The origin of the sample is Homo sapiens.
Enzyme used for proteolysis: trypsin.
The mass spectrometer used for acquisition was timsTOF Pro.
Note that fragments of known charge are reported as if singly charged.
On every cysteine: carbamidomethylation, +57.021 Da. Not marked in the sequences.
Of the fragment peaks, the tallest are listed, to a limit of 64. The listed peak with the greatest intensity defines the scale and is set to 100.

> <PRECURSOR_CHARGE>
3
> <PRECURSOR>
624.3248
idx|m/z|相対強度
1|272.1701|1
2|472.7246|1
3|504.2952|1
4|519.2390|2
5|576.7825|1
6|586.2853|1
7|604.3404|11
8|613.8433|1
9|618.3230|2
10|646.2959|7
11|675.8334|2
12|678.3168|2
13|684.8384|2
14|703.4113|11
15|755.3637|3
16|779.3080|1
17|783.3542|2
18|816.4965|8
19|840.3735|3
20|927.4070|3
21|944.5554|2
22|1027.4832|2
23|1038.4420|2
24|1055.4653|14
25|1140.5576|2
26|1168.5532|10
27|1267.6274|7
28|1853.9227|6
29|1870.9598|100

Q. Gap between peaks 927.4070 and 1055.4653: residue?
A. Between the peaks lies a gap of 128.0583, matching glutamine (Q), for which the residue mass is 128.0586.

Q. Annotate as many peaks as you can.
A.
604.3404  y5
703.4113  y6
816.4965  y7
944.5554  y8
646.2959  b5
783.3542  b6
840.3735  b7
927.4070  b8
1055.4653  b9
1168.5532  b10
1267.6274  b11
684.8384  b12²⁺
1038.4420  b9-NH3
519.2390  b9-H2O²⁺
675.8334  b12-H2O²⁺
755.3637  a6
1140.5576  a10
618.3230  parent-H2O³⁺
1870.9598  parent

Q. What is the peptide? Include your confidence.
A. RLCTDHGSQLVTITNR (99%)

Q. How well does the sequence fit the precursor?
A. Using the theoretical m/z of 624.3233, one obtains an error of +2.5 ppm.